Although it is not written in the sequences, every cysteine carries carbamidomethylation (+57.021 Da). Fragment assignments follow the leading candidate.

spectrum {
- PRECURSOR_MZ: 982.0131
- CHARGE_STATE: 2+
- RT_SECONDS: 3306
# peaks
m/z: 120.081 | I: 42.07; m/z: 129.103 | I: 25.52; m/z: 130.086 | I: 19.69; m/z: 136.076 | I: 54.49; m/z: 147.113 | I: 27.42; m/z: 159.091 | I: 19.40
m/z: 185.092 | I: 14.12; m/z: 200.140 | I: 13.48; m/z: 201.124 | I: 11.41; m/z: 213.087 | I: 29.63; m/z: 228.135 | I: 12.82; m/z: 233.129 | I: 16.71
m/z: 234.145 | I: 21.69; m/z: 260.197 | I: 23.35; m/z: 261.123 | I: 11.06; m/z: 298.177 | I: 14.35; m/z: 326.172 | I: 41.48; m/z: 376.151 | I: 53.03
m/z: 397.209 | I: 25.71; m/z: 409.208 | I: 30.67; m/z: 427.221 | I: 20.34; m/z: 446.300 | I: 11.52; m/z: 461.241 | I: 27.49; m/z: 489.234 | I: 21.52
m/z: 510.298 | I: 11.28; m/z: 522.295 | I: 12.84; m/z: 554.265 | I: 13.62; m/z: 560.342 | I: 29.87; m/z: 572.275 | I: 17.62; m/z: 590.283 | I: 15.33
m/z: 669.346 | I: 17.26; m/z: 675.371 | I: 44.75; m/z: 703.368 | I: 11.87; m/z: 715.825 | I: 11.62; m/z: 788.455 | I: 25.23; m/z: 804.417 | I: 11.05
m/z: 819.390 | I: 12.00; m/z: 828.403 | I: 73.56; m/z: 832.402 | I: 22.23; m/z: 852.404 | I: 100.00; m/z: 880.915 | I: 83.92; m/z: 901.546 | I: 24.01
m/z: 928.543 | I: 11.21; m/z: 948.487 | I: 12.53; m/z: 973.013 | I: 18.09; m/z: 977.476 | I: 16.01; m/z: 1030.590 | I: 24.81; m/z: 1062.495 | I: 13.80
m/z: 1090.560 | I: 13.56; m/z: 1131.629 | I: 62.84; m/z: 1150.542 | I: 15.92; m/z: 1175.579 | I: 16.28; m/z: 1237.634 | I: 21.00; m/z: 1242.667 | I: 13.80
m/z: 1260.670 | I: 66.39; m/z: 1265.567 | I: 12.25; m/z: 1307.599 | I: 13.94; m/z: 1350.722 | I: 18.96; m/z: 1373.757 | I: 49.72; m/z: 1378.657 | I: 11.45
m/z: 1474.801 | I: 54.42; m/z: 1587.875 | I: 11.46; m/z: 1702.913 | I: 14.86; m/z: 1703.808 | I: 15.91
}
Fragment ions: 147.113 is y_1 +K; 260.197 is y_2 +L; 446.300 is y_4 +SV; 560.342 is y_5 +N; 675.371 is y_6 +D; 788.455 is y_7 +I; 901.546 is y_8 +L; 1030.590 is y_9 +E; 1131.629 is y_10 +T; 1260.670 is y_11 +E; 1373.757 is y_12 +L; 1474.801 is y_13 +T; 1587.875 is y_14 +L; 1702.913 is y_15 +D; 261.123 is b_2 +YP; 376.151 is b_3 +D; 489.234 is b_4 +L; 590.283 is b_5 +T; 703.368 is b_6 +L; 832.402 is b_7 +E; 1062.495 is b_9 +TE; 1175.579 is b_10 +L; 129.103 is y_1-H2O; 130.086 is y_1-NH3; 1242.667 is y_11-H2O; 572.275 is b_5-H2O; 233.129 is a_2; 461.241 is a_4; 804.417 is a_7; 973.013 is parent-H2O(2+); 185.092 is internal PD-CO; 213.087 is internal PD; 326.172 is internal PDL; 427.221 is internal PDLT; 669.346 is internal PDLTLE; 136.076 is immonium Y
Possible identities:
* YPDLTLETELIDNSVLK 99%
Elemental formula: C88H143N19O31 | Theoretical neutral mass: 1962.0197 Da | Mass error: -4.1 ppm

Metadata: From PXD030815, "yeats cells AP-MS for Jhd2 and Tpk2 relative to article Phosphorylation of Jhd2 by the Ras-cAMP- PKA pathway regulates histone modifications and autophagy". The sample was taken from Saccharomyces cerevisiae. Recorded for this sample: material: affinity-purified protein complexes from cell lysate; medium: YPD rich medium; time: grown to OD600 1.0; extract: anti-FLAG or IgG bead affinity purification, on-bead trypsin digest. Cleavage enzyme: trypsin. The fragmentation method was HCD, and the measurements were made on Q Exactive HF.